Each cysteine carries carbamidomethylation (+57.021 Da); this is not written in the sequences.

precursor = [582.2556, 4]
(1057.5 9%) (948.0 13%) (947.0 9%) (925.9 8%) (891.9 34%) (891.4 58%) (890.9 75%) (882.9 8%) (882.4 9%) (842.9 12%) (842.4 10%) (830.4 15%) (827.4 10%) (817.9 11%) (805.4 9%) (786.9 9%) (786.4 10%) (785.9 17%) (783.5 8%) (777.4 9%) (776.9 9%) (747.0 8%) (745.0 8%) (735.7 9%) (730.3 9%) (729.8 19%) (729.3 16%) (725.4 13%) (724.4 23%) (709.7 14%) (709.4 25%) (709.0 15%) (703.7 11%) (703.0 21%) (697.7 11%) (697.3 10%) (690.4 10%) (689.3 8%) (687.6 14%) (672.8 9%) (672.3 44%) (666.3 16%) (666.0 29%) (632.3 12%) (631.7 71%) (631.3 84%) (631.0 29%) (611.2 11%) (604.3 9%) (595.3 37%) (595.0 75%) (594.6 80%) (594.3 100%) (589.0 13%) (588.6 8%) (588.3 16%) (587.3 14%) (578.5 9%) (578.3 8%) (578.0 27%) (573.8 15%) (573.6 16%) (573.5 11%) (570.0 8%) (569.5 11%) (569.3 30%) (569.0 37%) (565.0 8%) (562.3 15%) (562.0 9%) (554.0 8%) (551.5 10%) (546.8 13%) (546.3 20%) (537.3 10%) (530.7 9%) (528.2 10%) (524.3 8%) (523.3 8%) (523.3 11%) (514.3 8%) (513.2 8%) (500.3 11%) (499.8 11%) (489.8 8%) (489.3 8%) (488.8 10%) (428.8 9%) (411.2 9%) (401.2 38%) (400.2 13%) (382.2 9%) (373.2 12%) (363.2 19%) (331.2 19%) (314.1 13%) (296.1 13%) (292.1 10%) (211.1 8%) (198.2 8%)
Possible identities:
1. SNESQPLLNHDDHDHSHESK | very high
Modified residues: none; Elemental formula: C94H140N32O38; Calculated mass: 2325.0006 Da; Bonds covered: 10 of 19; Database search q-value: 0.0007; From protein: Vacuolar zinc transporter ZRC1 (ZRC1, P20107); Location: 204-223; Cleavage: one end was not made by the enzyme; Order taken from the database: S1-E3, S4-Q5, H10-D14, E18-K20
Peaks accounted for: 363.2 (y3); 500.3 (y4); 587.3 (y5); 724.4 (y6); 672.3 (y11^2); 729.3 (y12^2); 785.9 (y13^2); 842.4 (y14^2); 890.9 (y15^2); 594.3 (y15^3); 331.2 (b3); 546.3 (b5); 400.2 (b4-H2O); 401.2 (b4-NH3); 528.2 (b5-H2O); 725.4 (y6 iso1)

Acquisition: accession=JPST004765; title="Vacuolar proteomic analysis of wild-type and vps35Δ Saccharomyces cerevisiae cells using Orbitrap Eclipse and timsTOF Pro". Sampled organism(s): Saccharomyces cerevisiae. Sample conditions: strain: BY4741; material: isolated vacuoles; genotype: vps35 deletion; time: stationary phase. The digestion used trypsin. Expect fragment mass errors of up to 0.5 m/z.